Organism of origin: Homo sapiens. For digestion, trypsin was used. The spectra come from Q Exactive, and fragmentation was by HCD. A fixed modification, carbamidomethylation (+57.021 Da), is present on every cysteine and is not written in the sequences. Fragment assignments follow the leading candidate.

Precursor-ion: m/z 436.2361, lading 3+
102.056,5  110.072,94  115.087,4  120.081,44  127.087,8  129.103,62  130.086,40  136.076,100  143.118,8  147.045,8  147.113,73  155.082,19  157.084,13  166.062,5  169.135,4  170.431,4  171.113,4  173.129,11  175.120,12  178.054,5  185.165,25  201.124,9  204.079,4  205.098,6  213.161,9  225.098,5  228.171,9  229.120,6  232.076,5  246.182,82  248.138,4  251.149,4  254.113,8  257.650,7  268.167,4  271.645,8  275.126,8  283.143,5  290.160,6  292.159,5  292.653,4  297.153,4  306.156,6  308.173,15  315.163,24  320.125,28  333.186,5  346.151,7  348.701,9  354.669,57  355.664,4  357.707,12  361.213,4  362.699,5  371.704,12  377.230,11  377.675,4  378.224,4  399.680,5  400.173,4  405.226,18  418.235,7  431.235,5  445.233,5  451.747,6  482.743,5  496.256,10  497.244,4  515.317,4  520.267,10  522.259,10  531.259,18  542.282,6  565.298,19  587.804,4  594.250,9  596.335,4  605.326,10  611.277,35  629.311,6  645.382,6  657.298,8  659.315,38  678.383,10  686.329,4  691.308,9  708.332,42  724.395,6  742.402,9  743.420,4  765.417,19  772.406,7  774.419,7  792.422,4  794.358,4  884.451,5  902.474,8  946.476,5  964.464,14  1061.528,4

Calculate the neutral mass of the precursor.
The neutral mass is 1305.686 Da, from (m/z − 1.00728) × 3.

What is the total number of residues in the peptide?
12 residues.

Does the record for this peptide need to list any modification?
No modifications to list.

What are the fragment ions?
* 147.113 = y1 +K
* 246.182 = y2 +V
* 361.213 = y3 +D
* 418.235 = y4 +G
* 565.298 = y5 +F
* 678.383 = y6 +L
* 765.417 = y7 +S
* 902.474 = y8 +H
* 451.747 = y8++
* 520.267 = y9++ +H
* 605.326 = y11++ +GI
* 155.082 = b2 +PG
* 268.167 = b3 +I
* 405.226 = b4 +H
* 542.282 = b5 +H
* 271.645 = b5++
* 629.311 = b6 +S
* 315.163 = b6++
* 742.402 = b7 +L
* 371.704 = b7++
* 445.233 = b8++ +F
* 946.476 = b9 +G
* 1061.528 = b10 +D
* 531.259 = b10++
* 129.103 = y1-H2O
* 130.086 = y1-NH3
* 228.171 = y2-H2O
* 884.451 = y8-H2O
* 306.156 = b6-H2O++
* 724.395 = b7-H2O
* 362.699 = b7-H2O++
* 522.259 = b10-H2O++
* 127.087 = a2
* 377.230 = a4
* 143.118 = int. GI-CO
* 171.113 = int. GI
* 173.129 = int. SL-CO
* 201.124 = int. SL
* 205.098 = int. FG
* 225.098 = int. HS
* 251.149 = int. IH
* 275.126 = int. HH
* 308.173 = int. GIH
* 320.125 = int. FGD
* 110.072 = immonium H
* 120.081 = immonium F

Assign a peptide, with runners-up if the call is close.
PGIHHSLFGDVK (99%)

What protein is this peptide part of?
Melanoma-associated antigen D2 (MAGED2, Q9UNF1), residues 402 to 413.

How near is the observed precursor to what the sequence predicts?
Referenced to the computed m/z of 436.2349, the error is +2.7 ppm.

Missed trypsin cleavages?
Count: 0.